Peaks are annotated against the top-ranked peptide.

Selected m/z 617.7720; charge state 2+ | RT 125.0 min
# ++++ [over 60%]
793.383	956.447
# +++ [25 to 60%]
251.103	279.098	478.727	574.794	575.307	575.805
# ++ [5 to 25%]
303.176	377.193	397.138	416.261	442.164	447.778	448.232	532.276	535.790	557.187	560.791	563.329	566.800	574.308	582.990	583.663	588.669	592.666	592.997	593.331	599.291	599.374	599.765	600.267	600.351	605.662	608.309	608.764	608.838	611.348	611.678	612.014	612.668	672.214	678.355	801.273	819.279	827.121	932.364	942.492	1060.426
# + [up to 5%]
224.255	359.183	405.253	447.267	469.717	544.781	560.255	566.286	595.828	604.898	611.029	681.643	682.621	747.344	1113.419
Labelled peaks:
251.103 a2
279.098 b2
303.176 y2
416.261 y3
442.164 b3
469.717 y7-H2O++
478.727 y7++
557.187 b4
560.255 y8++
563.329 y4
608.764 precursor-H2O++
672.214 b5
678.355 y5
793.383 y6
801.273 b6-H2O
819.279 b6
932.364 b7
956.447 y7
1060.426 b8
Best hit: DYYDDFLQR (secure)
Modified residues: none | Chemical formula: C56H75N13O19 | Theoretical neutral mass: 1233.5302 Da | Precursor mass error: -0.6 ppm | Explained intensity: 53% | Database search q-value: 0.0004 | Precursor neutral mass: 1233.529 Da | Stretches of unproven order: none

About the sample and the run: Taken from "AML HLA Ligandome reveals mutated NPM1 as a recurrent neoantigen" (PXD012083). The biological material was derived from Homo sapiens. Sample conditions: material: peripheral blood mononuclear cells; clinical group: acute myeloid leukemia; extract: HLA-bound peptides (immunoprecipitation). Proteolytic digestion was not part of the sample preparation. The method of fragmentation was CID.